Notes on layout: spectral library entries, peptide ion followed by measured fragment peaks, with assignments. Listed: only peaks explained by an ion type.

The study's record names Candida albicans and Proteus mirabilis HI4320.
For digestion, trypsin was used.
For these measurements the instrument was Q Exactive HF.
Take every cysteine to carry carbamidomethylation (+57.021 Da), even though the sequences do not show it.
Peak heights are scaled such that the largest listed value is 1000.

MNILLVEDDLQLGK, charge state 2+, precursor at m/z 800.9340
129.102 ... 162 [y1-H2O]
130.086 ... 81 [y1-NH3]
147.112 ... 123 [y1]
186.123 ... 53 [y2-H2O]
204.134 ... 125 [y2]
229.063 ... 106 [b2-NH3]
246.090 ... 1000 [b2]
317.217 ... 181 [y3]
341.218 ... 78 [internal-NIL]
342.093 ... 54 [internal-EDD-H2O]
344.146 ... 75 [internal-VED]
359.174 ... 386 [b3]
360.101 ... 72 [internal-EDD]
428.246 ... 51 [y4-NH3]
445.270 ... 68 [y4]
459.171 ... 47 [internal-VEDD]
472.261 ... 71 [b4]
473.187 ... 95 [internal-EDDL]
558.363 ... 53 [y5]
788.422 ... 64 [y7]
917.450 ... 84 [y8]
1016.524 ... 55 [y9]
1017.530 ... 65 [y9 13C]
1129.592 ... 50 [y10]
1242.711 ... 49 [y11]
P(correct): 0.99

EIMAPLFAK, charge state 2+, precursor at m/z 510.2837
120.080 ... 111 [Imm-F]
129.102 ... 283 [y1-H2O]
130.087 ... 203 [y1-NH3]
147.113 ... 283 [y1]
183.149 ... 454 [internal-PL-CO]
201.124 ... 114 [y2-NH3]
211.144 ... 635 [internal-PL]
215.139 ... 1000 [a2]
218.151 ... 236 [y2]
300.138 ... 113 [internal-MAP]
356.164 ... 216 [b3-H2O]
358.212 ... 293 [internal-PLF]
365.220 ... 492 [y3]
429.251 ... 228 [internal-APLF]
478.304 ... 122 [y4]
575.356 ... 714 [y5]
646.394 ... 294 [y6]
P(correct): 0.99

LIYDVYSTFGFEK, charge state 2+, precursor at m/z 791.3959
120.081 ... 248 [Imm-F]
129.102 ... 160 [y1-H2O]
130.086 ... 48 [y1-NH3]
136.075 ... 598 [Imm-Y]
147.112 ... 113 [y1]
177.102 ... 60 [internal-FG-CO]
187.107 ... 88 [internal-DV-CO]
199.180 ... 1000 [a2]
205.097 ... 79 [internal-FG]
215.102 ... 92 [internal-DV]
221.127 ... 33 [internal-TF-CO]
227.175 ... 315 [b2]
233.091 ... 74 [internal-YS-H2O]
235.143 ... 45 [internal-VY-CO]
249.123 ... 53 [internal-TF]
249.157 ... 40 [internal-IY-CO]
251.101 ... 124 [internal-YS]
258.145 ... 115 [y2-H2O]
263.138 ... 33 [internal-VY]
276.154 ... 96 [y2]
277.117 ... 39 [internal-FE]
277.153 ... 42 [internal-IY]
279.097 ... 321 [internal-YD]
306.146 ... 45 [internal-TFG]
316.128 ... 39 [internal-GFE-H2O]
334.139 ... 70 [internal-GFE]
350.171 ... 38 [internal-VYS]
378.165 ... 203 [internal-YDV]
392.183 ... 120 [internal-IYD]
393.177 ... 68 [internal-STFG]
423.221 ... 84 [y3]
453.215 ... 47 [internal-TFGF]
480.245 ... 248 [y4]
491.251 ... 27 [internal-IYDV]
505.265 ... 72 [b4]
627.312 ... 218 [y5]
728.359 ... 157 [y6]
797.369 ... 25 [y7-H2O]
815.389 ... 239 [y7]
978.453 ... 250 [y8]
1077.513 ... 80 [y9]
1192.541 ... 65 [y10]
1355.594 ... 78 [y11]
P(correct): 0.99

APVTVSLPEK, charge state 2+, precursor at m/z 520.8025
129.102 ... 816 [y1-H2O]
130.086 ... 396 [y1-NH3]
141.102 ... 464 [a2]
147.113 ... 564 [y1]
169.097 ... 387 [b2]
258.145 ... 131 [y2-H2O]
280.166 ... 150 [internal-PVT-H2O]
298.176 ... 118 [internal-PVT]
369.214 ... 97 [b4]
373.208 ... 1000 [y3]
486.293 ... 111 [y4]
573.331 ... 139 [y5]
773.438 ... 258 [y7]
872.506 ... 102 [y8]
P(correct): 0.99

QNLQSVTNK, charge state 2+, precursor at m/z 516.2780
129.102 ... 1000 [y1-H2O]
130.087 ... 308 [y1-NH3]
147.113 ... 384 [y1]
159.113 ... 134 [internal-SV-CO]
183.113 ... 89 [internal-VT-H2O]
187.108 ... 129 [internal-SV]
198.087 ... 402 [internal-QS-H2O]
200.139 ... 252 [internal-NL-CO]
201.123 ... 80 [internal-VT]
216.099 ... 248 [internal-QS]
225.099 ... 458 [b2-H2O]
226.082 ... 351 [b2-NH3]
228.136 ... 171 [internal-NL]
242.150 ... 238 [internal-LQ]
243.109 ... 241 [b2]
244.130 ... 245 [y2-NH3]
261.155 ... 527 [y2]
311.173 ... 205 [internal-LQS-H2O]
329.183 ... 94 [internal-LQS]
338.183 ... 258 [b3-H2O]
339.166 ... 369 [b3-NH3]
345.178 ... 121 [y3-NH3]
356.195 ... 134 [b3]
362.204 ... 731 [y3]
461.274 ... 150 [y4]
466.239 ... 197 [b4-H2O]
467.233 ... 77 [b4-NH3]
548.306 ... 445 [y5]
553.274 ... 122 [b5-H2O]
658.349 ... 83 [y6-H2O]
659.340 ... 283 [y6-NH3]
676.364 ... 115 [y6]
789.451 ... 110 [y7]
P(correct): 0.99

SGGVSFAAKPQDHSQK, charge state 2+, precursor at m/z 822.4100
120.081 ... 287 [Imm-F]
129.102 ... 1000 [y1-H2O]
145.061 ... 158 [b2]
202.082 ... 565 [b3]
362.201 ... 254 [y3]
370.171 ... 194 [b5-H2O]
499.260 ... 299 [y4]
839.405 ... 948 [y7]
967.481 ... 165 [y8]
1038.525 ... 268 [y9]
1109.556 ... 173 [y10]
1343.649 ... 283 [y12]
P(correct): 0.99